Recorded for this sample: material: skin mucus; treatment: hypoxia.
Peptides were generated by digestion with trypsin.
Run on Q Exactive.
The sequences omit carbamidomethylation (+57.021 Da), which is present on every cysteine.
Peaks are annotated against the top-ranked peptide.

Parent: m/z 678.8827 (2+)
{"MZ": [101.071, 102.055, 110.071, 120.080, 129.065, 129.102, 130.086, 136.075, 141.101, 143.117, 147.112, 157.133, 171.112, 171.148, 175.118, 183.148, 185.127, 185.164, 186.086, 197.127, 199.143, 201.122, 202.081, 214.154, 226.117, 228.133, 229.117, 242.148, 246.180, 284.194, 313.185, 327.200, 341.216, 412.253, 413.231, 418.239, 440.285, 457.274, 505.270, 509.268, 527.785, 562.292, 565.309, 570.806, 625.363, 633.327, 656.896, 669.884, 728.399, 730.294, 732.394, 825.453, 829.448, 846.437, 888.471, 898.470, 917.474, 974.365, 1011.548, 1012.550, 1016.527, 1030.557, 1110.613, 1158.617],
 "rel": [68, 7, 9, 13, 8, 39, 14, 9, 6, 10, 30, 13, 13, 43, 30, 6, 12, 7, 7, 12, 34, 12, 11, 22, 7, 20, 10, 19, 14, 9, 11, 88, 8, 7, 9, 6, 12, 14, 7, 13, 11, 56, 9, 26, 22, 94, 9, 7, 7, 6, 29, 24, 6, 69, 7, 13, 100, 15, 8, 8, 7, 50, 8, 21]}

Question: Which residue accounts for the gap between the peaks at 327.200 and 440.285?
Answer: Delta = 113.085; match: leucine or isoleucine (L/I) (residue mass 113.084).

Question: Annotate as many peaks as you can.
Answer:
- 175.12: y1 +R
- 418.24: y4 +TAA
- 505.27: y5 +S
- 562.29: y6 +G
- 633.33: y7 +A
- 732.39: y8 +V
- 846.44: y9 +N
- 917.47: y10 +A
- 1030.56: y11 +I
- 1158.62: y12 +Q
- 199.14: b2 +VV
- 327.20: b3 +Q
- 440.29: b4 +I
- 625.36: b6 +AN
- 1012.55: y11-H2O
- 570.81: y12-H2O 2+
- 171.15: a2
- 129.07: int AG
- 143.12: int VA-CO
- 157.13: int IA-CO
- 171.11: int VA
- 185.13: int IA
- 186.09: int AN
- 214.15: int QI-CO
- 228.13: int VQ
- 242.15: int QI
- 313.19: int QIA
- 341.22: int VQI
- 412.25: int VQIA
- 101.07: immonium Q

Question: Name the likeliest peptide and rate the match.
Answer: VVQIANVAGSTAAR - 99%

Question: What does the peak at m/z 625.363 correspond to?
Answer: What appears at m/z 625.363 is b6, namely the first 6 residues (VVQIAN), charge 1+.